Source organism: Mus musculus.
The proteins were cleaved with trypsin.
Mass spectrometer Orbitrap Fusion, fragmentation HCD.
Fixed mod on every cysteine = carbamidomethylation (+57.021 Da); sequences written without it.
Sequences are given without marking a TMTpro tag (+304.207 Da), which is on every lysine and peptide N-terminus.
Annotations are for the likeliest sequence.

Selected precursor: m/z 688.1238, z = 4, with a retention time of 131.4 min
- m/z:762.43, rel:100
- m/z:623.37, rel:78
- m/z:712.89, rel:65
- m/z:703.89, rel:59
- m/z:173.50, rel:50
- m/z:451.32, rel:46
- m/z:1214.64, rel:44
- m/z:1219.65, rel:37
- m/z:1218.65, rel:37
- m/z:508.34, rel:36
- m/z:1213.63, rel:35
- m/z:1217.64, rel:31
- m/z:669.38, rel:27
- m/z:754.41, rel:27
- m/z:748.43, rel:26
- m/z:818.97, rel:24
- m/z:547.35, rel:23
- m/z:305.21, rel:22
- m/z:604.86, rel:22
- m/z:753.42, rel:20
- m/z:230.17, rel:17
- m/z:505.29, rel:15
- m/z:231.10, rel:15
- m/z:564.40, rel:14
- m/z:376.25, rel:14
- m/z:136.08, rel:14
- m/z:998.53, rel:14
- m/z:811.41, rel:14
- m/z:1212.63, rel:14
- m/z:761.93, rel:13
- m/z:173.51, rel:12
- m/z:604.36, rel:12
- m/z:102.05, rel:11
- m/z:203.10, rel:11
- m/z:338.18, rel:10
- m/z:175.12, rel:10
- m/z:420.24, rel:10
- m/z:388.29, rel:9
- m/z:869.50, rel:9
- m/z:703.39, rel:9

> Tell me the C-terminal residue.
That is lysine (K).

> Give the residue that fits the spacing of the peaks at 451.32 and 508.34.
The gap comes to 57.02. The residue that fits is glycine (G), residue mass 57.02.

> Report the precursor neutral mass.
With 1.00728 as the proton mass, (m/z − 1.00728) × 4 = 2748.466 Da.

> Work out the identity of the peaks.
immonium E 102.05
int. TE-CO 203.10
int. TE 231.10
tag ion 305.21
b1+ 376.25
y1+ 451.32
b2+ 505.29
y2+ 508.34
b5++ 547.35
b3+ 604.36
b6++ 604.86
y3+ 623.37
b7++ 669.38
b8-H2O++ 703.89
b8++ 712.89
b9-H2O++ 753.42
y4+ 754.41
b9++ 762.43
b10++ 818.97
b11++ 869.50
b13++ 998.53

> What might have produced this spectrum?
AEVGKDESVITEEMN(deam)GK
Assignment confidence: high, 99%

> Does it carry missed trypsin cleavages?
1, namely after K5.

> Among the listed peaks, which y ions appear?
y1, y2, y3 and y4.

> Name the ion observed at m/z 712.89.
The ion observed at m/z 712.89 is b8++. It represents the first 8 residues (AEVGKDES), charge 2+.

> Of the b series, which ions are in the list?
b1, b2, b3, b5, b6, b7, b8, b9, b10, b11 and b13.